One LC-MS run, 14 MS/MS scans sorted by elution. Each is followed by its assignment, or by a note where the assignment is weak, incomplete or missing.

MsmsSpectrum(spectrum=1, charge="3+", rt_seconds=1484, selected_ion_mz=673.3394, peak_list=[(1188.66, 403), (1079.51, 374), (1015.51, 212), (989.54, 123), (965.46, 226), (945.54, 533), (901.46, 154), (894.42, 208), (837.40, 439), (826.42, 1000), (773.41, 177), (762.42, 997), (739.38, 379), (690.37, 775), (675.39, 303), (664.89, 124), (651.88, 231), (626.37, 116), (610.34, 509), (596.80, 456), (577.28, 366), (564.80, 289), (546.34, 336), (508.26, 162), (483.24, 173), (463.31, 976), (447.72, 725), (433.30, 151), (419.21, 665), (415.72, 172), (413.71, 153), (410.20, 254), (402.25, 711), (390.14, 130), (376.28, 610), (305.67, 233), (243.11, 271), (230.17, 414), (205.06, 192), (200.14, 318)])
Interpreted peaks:
y(1): 376.28
y(2): 463.31
y(3): 610.34
y(3)(2+): 305.67
y(4): 739.38
y(5): 826.42
y(5)(2+): 413.71
b(5): 837.40
b(6): 894.42
b(7): 965.46
b(8): 1079.51
y(3)-CH4SO: 546.34
y(4)-CH4SO: 675.39
y(5)-CH4SO: 762.42
y(7)-CH4SO: 989.54
int. GAN: 243.11
intact tag: 230.17
Putative peptide: [+229.1629]-M[+31.9898]AEIMGANISEM[+15.9949]SK[+229.1629]
Confidence: 0.55
Other possibilities: [+229.1629]-MAEIM[+31.9898]GANISEM[+15.9949]SK[+229.1629] - 0.35
The doubt is over which residue is modified.
From protein: Iron-containing alcohol dehydrogenase (DQK91_21595, A0A6P1Z9T4)
Residues: 307-320
Protein's organism: Oceanidesulfovibrio marinus
Observed mass: 2016.996 Da

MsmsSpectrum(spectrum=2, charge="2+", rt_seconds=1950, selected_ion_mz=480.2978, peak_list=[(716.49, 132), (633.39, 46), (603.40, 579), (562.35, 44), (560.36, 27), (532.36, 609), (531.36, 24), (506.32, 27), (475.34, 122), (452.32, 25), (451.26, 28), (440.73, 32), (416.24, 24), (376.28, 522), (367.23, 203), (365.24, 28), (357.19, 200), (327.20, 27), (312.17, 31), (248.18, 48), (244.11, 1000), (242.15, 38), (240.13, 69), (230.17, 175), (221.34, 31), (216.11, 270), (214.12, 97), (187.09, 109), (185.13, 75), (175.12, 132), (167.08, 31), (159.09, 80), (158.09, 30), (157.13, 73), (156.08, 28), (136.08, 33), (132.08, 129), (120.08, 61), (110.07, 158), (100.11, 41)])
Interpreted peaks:
y(1): 376.28
y(2): 475.34
y(3): 532.36
y(4): 603.40
y(5): 716.49
b(2): 244.11
b(3): 357.19
a(2): 216.11
int. LA-CO: 157.13
int. LA: 185.13
int. LAG: 242.15
Imm-W: 159.09
intact tag: 230.17
Putative peptide: GWLAGVK[+229.1629]
Confidence: 0.98
Other possibilities: -
Intensity explained: 71%
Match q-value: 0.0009
From protein: L-lactate permease (DQK91_10485, A0A6P1ZGV4)
Residues: 348-354
Protein's organism: Oceanidesulfovibrio marinus
Observed mass: 958.581 Da

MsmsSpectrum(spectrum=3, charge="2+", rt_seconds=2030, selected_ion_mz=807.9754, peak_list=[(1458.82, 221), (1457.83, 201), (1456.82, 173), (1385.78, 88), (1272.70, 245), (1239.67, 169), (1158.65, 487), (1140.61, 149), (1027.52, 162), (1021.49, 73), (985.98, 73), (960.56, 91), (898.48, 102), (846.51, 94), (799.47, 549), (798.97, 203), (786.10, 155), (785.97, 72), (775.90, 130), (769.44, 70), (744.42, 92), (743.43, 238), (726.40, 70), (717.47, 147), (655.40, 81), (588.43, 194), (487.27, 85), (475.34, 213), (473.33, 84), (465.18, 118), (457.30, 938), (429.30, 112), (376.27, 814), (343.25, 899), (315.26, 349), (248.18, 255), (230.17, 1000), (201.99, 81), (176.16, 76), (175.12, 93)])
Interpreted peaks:
y(1): 376.27
y(2): 475.34
y(3): 588.43
y(4): 717.47
y(5): 846.51
y(6): 960.56
y(8): 1158.65
y(9): 1272.70
b(1): 343.25
b(2): 457.30
b(4): 655.40
b(5): 769.44
b(6): 898.48
b(7): 1027.52
b(8): 1140.61
b(9): 1239.67
a(1): 315.26
a(2): 429.30
precursor-H2O(2+): 798.97
precursor-NH3(2+): 799.47
intact tag: 230.17
Putative peptide: [+229.1629]-LNPTNEELVK[+229.1629]
Confidence: 0.99
Other possibilities: -
Intensity explained: 75%
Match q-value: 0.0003
From protein: Glycine--tRNA ligase beta subunit (glyS, A0A6M4X901)
Residues: 304-313
Protein's organism: Oceanidesulfovibrio marinus
Observed mass: 1613.936 Da

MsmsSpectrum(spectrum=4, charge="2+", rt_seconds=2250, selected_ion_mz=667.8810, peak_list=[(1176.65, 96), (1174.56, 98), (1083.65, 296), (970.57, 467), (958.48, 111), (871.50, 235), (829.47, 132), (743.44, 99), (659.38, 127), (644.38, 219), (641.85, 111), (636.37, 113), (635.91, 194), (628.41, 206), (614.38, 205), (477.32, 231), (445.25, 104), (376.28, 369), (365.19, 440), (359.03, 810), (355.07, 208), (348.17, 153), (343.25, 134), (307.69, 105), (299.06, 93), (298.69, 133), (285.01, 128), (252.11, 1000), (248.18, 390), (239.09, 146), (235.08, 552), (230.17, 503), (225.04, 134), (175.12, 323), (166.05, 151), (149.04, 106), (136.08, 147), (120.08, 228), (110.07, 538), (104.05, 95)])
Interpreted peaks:
y(1): 175.12
y(5): 628.41
y(6): 743.44
y(7): 871.50
y(8): 970.57
y(9): 1083.65
b(2): 252.11
b(3): 365.19
b(2)-NH3: 235.08
b(3)-NH3: 348.17
Imm-H: 110.07
Putative peptide: NHLVQDILNLR
Confidence: 0.99
Other possibilities: -
Intensity explained: 43%
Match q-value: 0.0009
Observed mass: 1333.747 Da

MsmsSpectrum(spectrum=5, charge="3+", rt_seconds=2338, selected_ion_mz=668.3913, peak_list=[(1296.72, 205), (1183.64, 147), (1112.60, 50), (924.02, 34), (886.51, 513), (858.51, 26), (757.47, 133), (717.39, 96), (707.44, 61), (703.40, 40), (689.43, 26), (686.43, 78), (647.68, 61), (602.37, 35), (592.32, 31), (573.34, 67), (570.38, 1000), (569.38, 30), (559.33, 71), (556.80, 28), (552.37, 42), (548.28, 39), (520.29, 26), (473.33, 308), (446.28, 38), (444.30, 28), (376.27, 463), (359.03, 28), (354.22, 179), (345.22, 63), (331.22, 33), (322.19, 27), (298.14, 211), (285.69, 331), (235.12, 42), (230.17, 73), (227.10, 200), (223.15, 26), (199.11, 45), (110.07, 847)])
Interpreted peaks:
y(1): 376.27
y(2): 473.33
y(3): 570.38
y(3)(2+): 285.69
y(4): 707.44
y(4)(2+): 354.22
y(6)(2+): 446.28
y(8)(2+): 559.33
b(1): 331.22
b(2): 444.30
b(3): 573.34
b(4): 686.43
b(5): 757.47
b(6): 886.51
b(8): 1112.60
b(9): 1183.64
b(10): 1296.72
b(11)(2+): 717.39
y(3)-H2O: 552.37
y(4)-H2O: 689.43
a(6): 858.51
int. EP-CO: 199.11
int. EP: 227.10
int. HP: 235.12
int. AEP: 298.14
int. ALH: 322.19
int. PEALH: 548.28
Imm-H: 110.07
intact tag: 230.17
Putative peptide: [+229.1629]-TLELAEPEALHPPK[+229.1629]
Confidence: 0.99
Other possibilities: -
Intensity explained: 93%
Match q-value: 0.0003
Observed mass: 2002.152 Da

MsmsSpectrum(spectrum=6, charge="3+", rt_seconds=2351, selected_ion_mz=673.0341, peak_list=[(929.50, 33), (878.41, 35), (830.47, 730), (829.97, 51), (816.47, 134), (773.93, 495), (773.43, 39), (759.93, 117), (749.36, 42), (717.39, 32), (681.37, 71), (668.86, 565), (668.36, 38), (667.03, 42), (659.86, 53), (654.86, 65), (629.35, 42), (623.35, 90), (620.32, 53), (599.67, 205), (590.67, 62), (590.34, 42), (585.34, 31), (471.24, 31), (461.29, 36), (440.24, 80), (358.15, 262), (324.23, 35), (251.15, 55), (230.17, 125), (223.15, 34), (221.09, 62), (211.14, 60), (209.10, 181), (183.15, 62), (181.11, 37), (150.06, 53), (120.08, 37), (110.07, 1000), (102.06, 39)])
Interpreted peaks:
y(1): 150.06
y(2): 221.09
y(3): 358.15
y(4): 471.24
y(6): 681.37
b(3): 620.32
b(4): 749.36
b(5): 878.41
b(7)(2+): 668.86
b(8)(2+): 717.39
b(9)(2+): 773.93
b(10)(2+): 830.47
b(7)-H2O(2+): 659.86
precursor-H2O(3+): 667.03
int. HA-CO: 181.11
int. PL-CO: 183.15
int. HA: 209.10
int. PL: 211.14
int. LH-CO: 223.15
int. LH: 251.15
int. PLL: 324.23
int. PLLH: 461.29
Imm-E: 102.06
Imm-H: 110.07
Imm-F: 120.08
intact tag: 230.17
Putative peptide: [+229.1629]-FNEEETK[+229.1629]PLLHAM
Confidence: 0.99
Other possibilities: -
Intensity explained: 80%
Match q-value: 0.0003
Observed mass: 2016.080 Da

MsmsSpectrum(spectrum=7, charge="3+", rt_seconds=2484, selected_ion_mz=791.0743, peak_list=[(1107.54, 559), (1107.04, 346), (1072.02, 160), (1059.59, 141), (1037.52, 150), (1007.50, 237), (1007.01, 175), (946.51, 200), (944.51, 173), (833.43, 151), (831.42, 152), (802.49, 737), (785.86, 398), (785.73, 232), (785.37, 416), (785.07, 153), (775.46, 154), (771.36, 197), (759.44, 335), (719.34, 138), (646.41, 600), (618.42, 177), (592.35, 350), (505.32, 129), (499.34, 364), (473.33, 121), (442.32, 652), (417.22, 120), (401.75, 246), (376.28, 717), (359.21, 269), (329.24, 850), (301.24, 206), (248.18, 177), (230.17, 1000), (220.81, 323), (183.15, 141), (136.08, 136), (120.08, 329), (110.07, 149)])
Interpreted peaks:
y(1): 376.28
y(2): 505.32
y(3): 592.35
y(5): 802.49
y(5)(2+): 401.75
y(16)(2+): 1007.01
b(1): 359.21
b(5): 831.42
b(6): 944.51
precursor-H2O(3+): 785.07
intact tag: 230.17
Putative peptide: [+229.1629]-EAC[+57.0215]QLLISGC[+57.0215]GEPLSEK[+229.1629] + a sodium ion in place of a proton (+21.982 Da) (site open)
Confidence: 0.40
Other possibilities: -
Observed mass: 2370.201 Da

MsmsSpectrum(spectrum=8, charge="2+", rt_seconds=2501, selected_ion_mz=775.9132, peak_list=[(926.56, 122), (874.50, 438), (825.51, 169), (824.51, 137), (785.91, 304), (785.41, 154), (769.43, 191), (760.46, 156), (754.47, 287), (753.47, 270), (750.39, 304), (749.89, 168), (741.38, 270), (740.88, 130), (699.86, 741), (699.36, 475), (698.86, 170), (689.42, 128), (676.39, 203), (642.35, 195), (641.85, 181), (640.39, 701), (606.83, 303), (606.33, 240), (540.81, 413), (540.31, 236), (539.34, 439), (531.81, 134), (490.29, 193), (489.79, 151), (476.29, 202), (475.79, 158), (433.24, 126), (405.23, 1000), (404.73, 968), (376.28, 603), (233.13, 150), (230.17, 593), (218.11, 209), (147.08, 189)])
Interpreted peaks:
y(1): 147.08
y(2): 218.11
b(4): 689.42
b(5): 760.46
b(6): 874.50
intact tag: 230.17
Putative peptide: [+229.1629]-FQLAANPYAQAQ
Confidence: 0.75
Other possibilities: -
Observed mass: 1549.812 Da

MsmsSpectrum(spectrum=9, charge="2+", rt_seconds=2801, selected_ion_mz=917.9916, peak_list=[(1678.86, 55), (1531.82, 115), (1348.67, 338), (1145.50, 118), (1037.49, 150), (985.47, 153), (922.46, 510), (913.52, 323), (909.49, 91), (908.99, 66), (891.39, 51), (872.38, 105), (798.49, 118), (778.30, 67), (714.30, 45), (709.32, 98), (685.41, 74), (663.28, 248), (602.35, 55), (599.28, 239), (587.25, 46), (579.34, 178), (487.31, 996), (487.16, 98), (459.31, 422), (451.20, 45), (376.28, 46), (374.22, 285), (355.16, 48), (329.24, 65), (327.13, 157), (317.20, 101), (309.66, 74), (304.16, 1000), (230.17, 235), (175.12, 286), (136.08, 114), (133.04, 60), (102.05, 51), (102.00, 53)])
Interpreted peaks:
y(1): 175.12
y(2): 304.16
y(8): 922.46
y(9): 1037.49
y(12): 1348.67
b(1): 317.20
b(2): 374.22
b(3): 487.31
b(5): 685.41
b(6): 798.49
b(7): 913.52
b(13): 1531.82
a(3): 459.31
precursor-H2O(2+): 908.99
intact tag: 230.17
precursor-H2O(2+) M+1: 909.49
Putative peptide: [+229.1629]-SGIPTIN[+0.9840]GSLVFDER
Confidence: 0.99
Other possibilities: -
Intensity explained: 69%
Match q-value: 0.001
From protein: Phosphoribosylformylglycinamidine synthase subunit PurL (purL, A0ABX6NF98)
Residues: 398-412
Protein's organism: Oceanidesulfovibrio marinus
Observed mass: 1833.969 Da

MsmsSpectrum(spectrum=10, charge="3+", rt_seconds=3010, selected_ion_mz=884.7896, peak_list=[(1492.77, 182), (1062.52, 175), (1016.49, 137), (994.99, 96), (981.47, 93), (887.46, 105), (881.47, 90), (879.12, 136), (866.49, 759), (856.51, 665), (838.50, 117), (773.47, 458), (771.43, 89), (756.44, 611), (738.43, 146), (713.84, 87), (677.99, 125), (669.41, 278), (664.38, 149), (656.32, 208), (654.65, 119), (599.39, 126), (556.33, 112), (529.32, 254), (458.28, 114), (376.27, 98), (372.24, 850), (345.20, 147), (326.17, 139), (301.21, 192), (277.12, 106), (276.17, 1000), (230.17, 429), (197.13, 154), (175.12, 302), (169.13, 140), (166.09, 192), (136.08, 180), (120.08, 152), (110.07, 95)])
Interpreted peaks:
y(1): 175.12
y(6): 664.38
y(11)(2+): 656.32
y(12)(2+): 713.84
y(19)(2+): 1062.52
b(1): 345.20
b(2): 458.28
b(3): 529.32
b(16)(2+): 994.99
precursor-NH3(3+): 879.12
Imm-F: 120.08
intact tag: 230.17
Putative peptide: [+229.1629]-N[+0.9840]LAPGLSTLEDFNRDDFTVAAR
Confidence: 0.90
Other possibilities: -
Intensity explained: 23%
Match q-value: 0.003
From protein: Amino acid ABC transporter substrate-binding protein (DQK91_17565, A0A6P1ZCS0)
Residues: 140-161
Protein's organism: Oceanidesulfovibrio marinus
Observed mass: 2651.347 Da

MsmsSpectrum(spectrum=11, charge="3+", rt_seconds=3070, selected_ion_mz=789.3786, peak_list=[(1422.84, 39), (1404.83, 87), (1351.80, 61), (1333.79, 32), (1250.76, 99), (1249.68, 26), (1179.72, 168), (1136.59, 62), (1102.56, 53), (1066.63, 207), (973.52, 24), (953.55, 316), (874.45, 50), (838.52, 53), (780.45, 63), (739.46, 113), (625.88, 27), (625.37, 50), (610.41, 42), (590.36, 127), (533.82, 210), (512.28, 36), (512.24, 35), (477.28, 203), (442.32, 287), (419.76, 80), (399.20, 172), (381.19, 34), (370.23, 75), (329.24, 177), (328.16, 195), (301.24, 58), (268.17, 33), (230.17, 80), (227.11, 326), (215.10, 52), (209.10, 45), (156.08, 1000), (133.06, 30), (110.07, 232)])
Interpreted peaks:
y(1): 133.06
b(5): 874.45
b(6): 973.52
b(7): 1102.56
intact tag: 230.17
Putative peptide: [+229.1629]-ISWEEVEPPNAYVASMSNN
Confidence: 0.60
Other possibilities: -
Observed mass: 2365.114 Da

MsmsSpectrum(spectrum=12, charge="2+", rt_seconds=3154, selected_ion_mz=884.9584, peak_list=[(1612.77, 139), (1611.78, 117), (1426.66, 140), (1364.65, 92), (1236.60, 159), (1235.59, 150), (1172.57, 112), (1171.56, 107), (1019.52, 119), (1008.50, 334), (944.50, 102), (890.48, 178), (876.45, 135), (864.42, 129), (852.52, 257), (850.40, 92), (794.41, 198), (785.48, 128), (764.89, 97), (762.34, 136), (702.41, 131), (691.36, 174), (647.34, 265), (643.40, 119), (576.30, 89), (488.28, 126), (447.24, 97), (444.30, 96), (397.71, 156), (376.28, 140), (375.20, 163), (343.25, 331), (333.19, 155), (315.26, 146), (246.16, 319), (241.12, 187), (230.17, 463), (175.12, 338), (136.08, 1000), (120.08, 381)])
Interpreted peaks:
y(1): 175.12
y(3): 333.19
y(7): 850.40
y(12): 1426.66
b(1): 343.25
b(2): 444.30
b(4): 643.40
y(6)-NH3: 762.34
a(1): 315.26
precursor-NH3(2+): 876.45
Imm-F: 120.08
intact tag: 230.17
Putative peptide: [+229.1629]-LTQAFEAW[+31.9898]VEASR
Confidence: 0.85
Other possibilities: -
Intensity explained: 32%
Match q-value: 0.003
From protein: Molybdenum-pterin-binding protein (DQK91_11315, A0A6P1ZGM8)
Residues: 65-77
Protein's organism: Oceanidesulfovibrio marinus
Observed mass: 1767.902 Da

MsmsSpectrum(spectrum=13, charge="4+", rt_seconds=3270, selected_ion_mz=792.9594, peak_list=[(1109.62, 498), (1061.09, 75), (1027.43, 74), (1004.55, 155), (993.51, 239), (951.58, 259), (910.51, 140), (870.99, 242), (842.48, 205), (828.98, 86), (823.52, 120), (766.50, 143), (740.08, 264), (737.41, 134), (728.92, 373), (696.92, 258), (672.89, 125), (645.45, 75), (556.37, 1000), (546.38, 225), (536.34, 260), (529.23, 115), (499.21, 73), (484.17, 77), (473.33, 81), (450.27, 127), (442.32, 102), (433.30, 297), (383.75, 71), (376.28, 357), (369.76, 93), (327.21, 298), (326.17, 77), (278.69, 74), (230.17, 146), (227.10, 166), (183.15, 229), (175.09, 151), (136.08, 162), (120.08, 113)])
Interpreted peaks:
y(1): 376.28
y(7)(2+): 536.34
y(10)(2+): 672.89
y(11)(2+): 737.41
y(13)(2+): 842.48
y(14)(2+): 870.99
y(17)(2+): 1004.55
y(18)(2+): 1061.09
y(19)(2+): 1109.62
y(19)(3+): 740.08
b(2): 442.32
b(3): 556.37
b(5): 766.50
b(6): 823.52
b(7): 951.58
int. PVE: 326.17
intact tag: 230.17
Putative peptide: [+229.1629]-VINPLGQPID[-18.0106]GLGPIEASDTRPVELK[+229.1629]
Confidence: 0.85
Other possibilities: -
Intensity explained: 54%
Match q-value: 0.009
From protein: ATP synthase subunit alpha (atpA, A0A6P1ZNI9)
Residues: 107-132
Protein's organism: Oceanidesulfovibrio marinus
Observed mass: 3167.808 Da

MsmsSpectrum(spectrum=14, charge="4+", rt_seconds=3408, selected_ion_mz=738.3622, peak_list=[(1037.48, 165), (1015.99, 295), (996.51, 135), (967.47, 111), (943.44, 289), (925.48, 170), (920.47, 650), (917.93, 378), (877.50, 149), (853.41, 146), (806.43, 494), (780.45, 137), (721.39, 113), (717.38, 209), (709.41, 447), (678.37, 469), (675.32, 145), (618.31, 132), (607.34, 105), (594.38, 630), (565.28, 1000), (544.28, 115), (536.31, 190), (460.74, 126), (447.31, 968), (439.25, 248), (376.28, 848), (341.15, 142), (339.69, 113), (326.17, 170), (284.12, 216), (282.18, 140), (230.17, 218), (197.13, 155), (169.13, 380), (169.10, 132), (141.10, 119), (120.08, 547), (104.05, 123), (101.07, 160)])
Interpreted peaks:
y(1): 376.28
y(2): 447.31
y(3): 594.38
y(4): 709.41
y(5): 780.45
y(6): 877.50
y(6)(2+): 439.25
y(10)(2+): 675.32
y(13)(2+): 853.41
y(14)(2+): 917.93
y(15)(2+): 967.47
y(16)(2+): 1015.99
b(3): 565.28
b(4): 678.37
b(5): 806.43
b(6): 920.47
int. PA-CO: 141.10
int. PA: 169.10
int. PV-CO: 169.13
int. PV: 197.13
int. PAD: 284.12
int. PVE: 326.17
int. GPAD: 341.15
Imm-Q: 101.07
Imm-M: 104.05
Imm-F: 120.08
intact tag: 230.17
Putative peptide: [+229.1629]-GYDLQNPVEENIFDMGPADFAK[+229.1629] plus a sodium ion in place of a proton (+21.982 Da), site not determined
Confidence: 0.90
Other possibilities: -
Observed mass: 2949.420 Da

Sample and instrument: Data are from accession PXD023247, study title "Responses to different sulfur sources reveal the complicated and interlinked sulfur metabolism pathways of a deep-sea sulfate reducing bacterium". Sample origin: Oceanidesulfovibrio marinus. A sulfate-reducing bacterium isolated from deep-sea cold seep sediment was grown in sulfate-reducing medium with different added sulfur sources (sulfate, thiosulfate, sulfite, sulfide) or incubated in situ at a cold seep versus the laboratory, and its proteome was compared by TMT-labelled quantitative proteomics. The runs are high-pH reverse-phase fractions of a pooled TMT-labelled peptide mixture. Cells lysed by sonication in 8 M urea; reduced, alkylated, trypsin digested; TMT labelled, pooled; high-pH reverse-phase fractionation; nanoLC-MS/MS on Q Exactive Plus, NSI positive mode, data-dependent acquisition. For digestion, trypsin was used. Fragment spectra were generated by HCD and measured on Q Exactive Plus.